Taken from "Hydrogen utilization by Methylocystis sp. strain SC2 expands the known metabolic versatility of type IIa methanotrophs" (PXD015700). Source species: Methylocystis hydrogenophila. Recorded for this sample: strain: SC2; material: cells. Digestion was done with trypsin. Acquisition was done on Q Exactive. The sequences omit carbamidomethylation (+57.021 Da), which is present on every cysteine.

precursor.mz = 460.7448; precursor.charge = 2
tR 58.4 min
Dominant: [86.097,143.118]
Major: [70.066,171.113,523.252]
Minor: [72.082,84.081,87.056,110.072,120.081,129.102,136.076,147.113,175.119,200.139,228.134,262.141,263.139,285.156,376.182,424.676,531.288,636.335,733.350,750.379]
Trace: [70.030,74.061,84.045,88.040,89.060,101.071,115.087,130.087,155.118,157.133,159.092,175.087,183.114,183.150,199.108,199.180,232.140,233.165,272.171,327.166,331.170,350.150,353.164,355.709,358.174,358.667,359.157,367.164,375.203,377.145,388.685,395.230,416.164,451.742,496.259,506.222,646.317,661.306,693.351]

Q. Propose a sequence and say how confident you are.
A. GLNIFNDK
Posterior probability: 99%

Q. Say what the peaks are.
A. a2 = 143.118, Imm-L/I = 86.097, y4 = 523.252, b2 = 171.113, y6 = 750.379, int. LN-CO = 200.139, Imm-N = 87.056, Imm-F = 120.081, y3 = 376.182, b3 = 285.156, int. LN = 228.134, y1-H2O = 129.102, y5 = 636.335, y6-NH3 = 733.350, y1 = 147.113, y2 = 262.141, Imm-K-NH3 = 84.081, Imm-D = 88.040, y3-NH3 = 359.157, y1-NH3 = 130.087, y4-NH3 = 506.222, precursor-H2O++ = 451.742, int. FND = 377.145, int. NIF = 375.203, y3-H2O = 358.174